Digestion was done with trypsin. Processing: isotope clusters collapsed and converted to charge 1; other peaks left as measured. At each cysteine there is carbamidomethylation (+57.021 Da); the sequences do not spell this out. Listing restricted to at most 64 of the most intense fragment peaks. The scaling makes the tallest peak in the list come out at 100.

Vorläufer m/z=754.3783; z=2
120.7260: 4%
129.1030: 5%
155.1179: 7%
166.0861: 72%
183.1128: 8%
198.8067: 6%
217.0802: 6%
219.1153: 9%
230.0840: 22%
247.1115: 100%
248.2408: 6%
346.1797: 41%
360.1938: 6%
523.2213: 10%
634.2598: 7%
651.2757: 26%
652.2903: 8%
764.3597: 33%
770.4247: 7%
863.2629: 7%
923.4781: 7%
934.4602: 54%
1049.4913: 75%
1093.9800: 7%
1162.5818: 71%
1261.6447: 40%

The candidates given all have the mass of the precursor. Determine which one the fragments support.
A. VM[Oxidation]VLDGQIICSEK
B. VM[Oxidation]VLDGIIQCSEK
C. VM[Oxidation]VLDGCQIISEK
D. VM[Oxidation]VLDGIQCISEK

Answer: B
For the b and y ions, the match counts are 7 for A, 9 for B, 6 for C and 7 for D.

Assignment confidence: almost certain, 99%
Assignments: b2 at 247.1115, y9 at 1049.4913, y10 at 1162.5818, y8 at 934.4602, b3 at 346.1797, y11 at 1261.6447, y6 at 764.3597, y5 at 651.2757, y4 at 523.2213, a2 at 219.1153, b2-CH4SO at 183.1128, internal-M[Oxidation]VL at 360.1938, internal-SE at 217.0802, y1-H2O at 129.1030